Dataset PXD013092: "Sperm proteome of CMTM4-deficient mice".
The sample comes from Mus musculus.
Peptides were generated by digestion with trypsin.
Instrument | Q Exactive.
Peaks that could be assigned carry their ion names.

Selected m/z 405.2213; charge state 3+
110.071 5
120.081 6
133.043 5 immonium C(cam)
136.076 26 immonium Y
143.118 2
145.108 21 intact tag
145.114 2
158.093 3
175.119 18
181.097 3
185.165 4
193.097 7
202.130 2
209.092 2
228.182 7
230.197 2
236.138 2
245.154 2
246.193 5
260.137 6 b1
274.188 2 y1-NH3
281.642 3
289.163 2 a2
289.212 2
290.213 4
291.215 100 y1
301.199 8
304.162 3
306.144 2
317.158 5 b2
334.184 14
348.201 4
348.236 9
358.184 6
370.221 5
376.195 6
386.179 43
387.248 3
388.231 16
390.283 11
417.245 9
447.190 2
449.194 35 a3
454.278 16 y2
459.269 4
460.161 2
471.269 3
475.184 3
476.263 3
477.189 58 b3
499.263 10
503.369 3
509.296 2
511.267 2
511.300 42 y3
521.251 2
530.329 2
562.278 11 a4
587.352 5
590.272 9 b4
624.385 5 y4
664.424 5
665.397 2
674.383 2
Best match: (+144.10)-DGC(+57.02)ILGYK(+144.10), confident, 99%
Modifications: an iTRAQ 4-plex tag on the N-terminus, carbamidomethylation on C3 and an iTRAQ 4-plex tag on K8
Chemical formula: C48[13C]6H88N12[15N]2O15S
Theoretical neutral mass: 1212.6416 Da
Precursor mass error: +0.4 ppm
Share of listed intensity explained: 56%
Bond coverage: 7 of 7
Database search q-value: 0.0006
Precursor neutral mass: 1212.642 Da